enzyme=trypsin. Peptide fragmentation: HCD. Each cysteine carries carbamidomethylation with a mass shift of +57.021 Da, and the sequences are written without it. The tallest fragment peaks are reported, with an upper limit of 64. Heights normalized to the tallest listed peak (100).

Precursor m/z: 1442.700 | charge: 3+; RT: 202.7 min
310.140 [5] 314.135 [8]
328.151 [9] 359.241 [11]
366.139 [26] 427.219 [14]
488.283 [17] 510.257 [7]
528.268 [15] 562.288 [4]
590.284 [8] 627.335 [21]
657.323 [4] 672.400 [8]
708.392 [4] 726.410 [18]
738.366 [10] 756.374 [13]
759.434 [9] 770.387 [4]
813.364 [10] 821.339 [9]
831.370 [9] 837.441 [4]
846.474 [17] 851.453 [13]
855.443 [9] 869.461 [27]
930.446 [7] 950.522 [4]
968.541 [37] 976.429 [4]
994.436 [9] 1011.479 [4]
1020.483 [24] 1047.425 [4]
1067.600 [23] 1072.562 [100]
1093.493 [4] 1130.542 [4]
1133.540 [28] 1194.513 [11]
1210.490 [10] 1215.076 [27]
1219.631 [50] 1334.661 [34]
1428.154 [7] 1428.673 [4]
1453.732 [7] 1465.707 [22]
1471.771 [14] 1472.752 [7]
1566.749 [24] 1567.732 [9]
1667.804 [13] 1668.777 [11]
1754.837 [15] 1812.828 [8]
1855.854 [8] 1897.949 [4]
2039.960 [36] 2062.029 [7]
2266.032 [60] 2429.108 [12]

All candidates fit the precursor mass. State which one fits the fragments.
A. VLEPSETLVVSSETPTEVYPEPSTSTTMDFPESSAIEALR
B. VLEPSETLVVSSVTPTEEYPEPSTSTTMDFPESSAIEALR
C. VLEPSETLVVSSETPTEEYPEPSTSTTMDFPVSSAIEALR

Answer A: VLEPSETLVVSSETPTEVYPEPSTSTTMDFPESSAIEALR.

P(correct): 0.99
Assignments:
mz,ion
1072.562,y10
2266.032,y21
1219.631,y11
968.541,b9
2039.960,y19
1334.661,y12
1133.540,y21^2+
869.461,b8
1215.076,y22^2+
1020.483,y19^2+
1566.749,y14
1067.600,b10
1465.707,y13
627.335,internal PSETLV
846.474,y8
488.283,y4
528.268,y10-NH3^2+
1754.837,y16
427.219,internal LEPS
1471.771,b14
851.453,b8-H2O
756.374,b7
1667.804,y15
2429.108,y22
359.241,y3
738.366,b7-H2O
759.434,y7
328.151,internal ETP
672.400,y6
1855.854,y17
590.284,internal PTEVY
314.135,internal EPS
1453.732,b14-H2O
1428.154,y26^2+
310.140,internal ETP-H2O
1011.479,y19-H2O^2+
950.522,b9-H2O
1897.949,b18